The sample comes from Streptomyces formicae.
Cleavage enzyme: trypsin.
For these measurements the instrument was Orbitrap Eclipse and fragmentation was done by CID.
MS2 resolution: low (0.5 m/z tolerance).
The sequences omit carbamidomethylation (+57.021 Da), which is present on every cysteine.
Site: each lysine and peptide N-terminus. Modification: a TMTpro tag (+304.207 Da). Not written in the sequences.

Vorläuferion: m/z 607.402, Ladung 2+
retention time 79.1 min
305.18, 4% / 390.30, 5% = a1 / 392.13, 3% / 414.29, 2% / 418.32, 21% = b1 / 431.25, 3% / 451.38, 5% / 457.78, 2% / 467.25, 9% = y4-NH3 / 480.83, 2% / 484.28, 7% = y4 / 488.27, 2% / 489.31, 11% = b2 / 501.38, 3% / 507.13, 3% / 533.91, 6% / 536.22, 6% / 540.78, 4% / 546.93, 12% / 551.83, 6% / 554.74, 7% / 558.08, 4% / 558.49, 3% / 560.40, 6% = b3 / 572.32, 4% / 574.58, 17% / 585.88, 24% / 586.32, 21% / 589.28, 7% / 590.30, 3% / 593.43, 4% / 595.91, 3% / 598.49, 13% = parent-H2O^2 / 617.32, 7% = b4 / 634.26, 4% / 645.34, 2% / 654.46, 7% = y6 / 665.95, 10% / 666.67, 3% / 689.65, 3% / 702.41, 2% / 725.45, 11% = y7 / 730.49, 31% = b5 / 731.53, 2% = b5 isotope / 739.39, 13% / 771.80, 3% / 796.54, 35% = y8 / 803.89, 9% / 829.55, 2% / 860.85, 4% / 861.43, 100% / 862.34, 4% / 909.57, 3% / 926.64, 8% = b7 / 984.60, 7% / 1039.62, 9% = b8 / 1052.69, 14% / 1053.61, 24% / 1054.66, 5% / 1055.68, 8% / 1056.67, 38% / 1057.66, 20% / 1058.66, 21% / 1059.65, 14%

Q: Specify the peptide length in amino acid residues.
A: Residue count: 9.

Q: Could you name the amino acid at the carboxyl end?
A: R, arginine.

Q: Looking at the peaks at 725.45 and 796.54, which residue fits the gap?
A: Here the gap is 71.09, a match for alanine (A) with its residue mass of 71.04.

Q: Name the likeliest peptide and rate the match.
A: LAAGIPVLR
Probability correct: 99%

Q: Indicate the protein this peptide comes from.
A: Dihydroorotate dehydrogenase (quinone) (pyrD, A0A291Q438), residues 28 to 36.

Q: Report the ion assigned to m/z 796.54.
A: The peak at m/z 796.54 is the ion y8, which here means the last 8 residues (AAGIPVLR), charge 1+.

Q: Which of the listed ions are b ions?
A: b1, b2, b3, b4, b5, b7 and b8.

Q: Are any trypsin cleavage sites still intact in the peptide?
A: No missed cleavages.